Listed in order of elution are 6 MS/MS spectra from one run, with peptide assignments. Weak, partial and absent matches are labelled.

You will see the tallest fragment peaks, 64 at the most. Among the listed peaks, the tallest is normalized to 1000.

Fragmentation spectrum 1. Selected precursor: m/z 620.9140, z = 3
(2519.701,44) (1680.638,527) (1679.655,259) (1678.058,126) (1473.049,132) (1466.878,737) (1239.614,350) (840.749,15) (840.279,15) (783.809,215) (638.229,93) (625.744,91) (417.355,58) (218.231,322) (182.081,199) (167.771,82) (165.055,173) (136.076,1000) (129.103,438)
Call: unassigned
Measured neutral mass: 1859.720 Da

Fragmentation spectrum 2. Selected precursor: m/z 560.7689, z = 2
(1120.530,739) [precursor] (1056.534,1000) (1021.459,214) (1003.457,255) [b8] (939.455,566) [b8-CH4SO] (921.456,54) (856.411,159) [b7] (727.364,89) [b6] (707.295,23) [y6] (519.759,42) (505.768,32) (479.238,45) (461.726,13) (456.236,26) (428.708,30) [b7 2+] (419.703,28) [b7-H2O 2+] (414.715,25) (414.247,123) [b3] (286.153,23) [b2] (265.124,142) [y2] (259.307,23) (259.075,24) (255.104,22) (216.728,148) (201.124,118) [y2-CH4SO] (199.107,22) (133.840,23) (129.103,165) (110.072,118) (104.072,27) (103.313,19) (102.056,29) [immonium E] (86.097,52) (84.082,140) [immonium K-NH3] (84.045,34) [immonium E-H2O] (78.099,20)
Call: REKPSEEM[Oxidation]V (0.80)
Measured neutral mass: 1119.523 Da

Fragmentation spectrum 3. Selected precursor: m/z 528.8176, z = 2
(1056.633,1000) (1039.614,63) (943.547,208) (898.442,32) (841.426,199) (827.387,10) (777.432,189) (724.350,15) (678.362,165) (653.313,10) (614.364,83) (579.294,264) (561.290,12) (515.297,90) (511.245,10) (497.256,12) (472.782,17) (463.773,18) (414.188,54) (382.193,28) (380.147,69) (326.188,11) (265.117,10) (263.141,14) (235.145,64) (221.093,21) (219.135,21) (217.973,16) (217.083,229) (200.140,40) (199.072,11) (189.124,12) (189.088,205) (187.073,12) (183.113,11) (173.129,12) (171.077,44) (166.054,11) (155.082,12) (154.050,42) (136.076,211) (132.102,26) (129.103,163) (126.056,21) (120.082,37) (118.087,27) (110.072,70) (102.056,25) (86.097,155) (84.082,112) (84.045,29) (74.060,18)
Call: no reliable match
Measured neutral mass: 1055.621 Da

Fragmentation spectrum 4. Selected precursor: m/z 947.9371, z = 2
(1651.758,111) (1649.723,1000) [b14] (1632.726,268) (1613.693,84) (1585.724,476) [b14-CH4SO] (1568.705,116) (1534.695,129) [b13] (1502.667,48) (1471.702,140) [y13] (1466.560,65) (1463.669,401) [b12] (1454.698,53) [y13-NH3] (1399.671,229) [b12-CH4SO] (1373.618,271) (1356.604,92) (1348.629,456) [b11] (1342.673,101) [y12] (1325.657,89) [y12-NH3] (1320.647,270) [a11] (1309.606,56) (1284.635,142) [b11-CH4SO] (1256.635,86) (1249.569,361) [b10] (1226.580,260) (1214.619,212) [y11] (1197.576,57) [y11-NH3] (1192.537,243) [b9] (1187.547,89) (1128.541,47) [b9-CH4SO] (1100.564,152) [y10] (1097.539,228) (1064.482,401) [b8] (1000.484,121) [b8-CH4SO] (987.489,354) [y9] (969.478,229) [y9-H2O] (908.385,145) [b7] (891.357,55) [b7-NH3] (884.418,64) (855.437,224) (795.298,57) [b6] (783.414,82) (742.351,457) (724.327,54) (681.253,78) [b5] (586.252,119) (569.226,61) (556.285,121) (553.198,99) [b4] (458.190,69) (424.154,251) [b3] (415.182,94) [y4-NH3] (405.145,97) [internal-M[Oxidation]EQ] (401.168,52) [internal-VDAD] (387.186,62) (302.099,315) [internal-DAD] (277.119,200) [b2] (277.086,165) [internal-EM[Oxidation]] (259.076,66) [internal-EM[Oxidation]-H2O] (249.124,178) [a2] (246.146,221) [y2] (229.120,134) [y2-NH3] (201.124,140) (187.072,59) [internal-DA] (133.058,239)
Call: FEM[Oxidation]EQNLRQGVDADIN (0.99)
Formula: C78H123N23O30S
Share of listed intensity explained: 70%
Measured neutral mass: 1893.860 Da

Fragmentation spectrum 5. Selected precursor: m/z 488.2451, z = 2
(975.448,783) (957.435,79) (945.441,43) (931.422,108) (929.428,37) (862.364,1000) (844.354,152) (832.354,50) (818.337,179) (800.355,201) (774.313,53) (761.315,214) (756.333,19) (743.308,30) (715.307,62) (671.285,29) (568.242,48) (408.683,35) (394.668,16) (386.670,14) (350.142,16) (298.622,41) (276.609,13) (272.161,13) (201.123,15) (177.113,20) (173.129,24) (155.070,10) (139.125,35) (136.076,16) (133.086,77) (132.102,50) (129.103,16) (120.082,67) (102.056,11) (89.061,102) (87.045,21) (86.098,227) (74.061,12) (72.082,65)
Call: unassigned
Measured neutral mass: 974.476 Da

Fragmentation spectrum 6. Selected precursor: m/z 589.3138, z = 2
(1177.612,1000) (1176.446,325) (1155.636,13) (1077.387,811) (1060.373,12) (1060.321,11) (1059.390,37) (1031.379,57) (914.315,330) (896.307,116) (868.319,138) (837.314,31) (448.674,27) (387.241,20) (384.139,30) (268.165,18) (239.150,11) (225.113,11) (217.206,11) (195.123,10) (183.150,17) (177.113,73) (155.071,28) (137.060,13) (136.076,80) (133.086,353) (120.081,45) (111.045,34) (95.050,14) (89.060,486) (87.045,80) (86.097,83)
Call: unidentified
Measured neutral mass: 1176.613 Da

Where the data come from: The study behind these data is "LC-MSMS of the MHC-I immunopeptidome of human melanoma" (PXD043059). Biological source: Homo sapiens. Recorded for this sample: extract: MHC class I immunoprecipitated peptides. The workflow contained no protease digestion step. The instrument was orbitrap.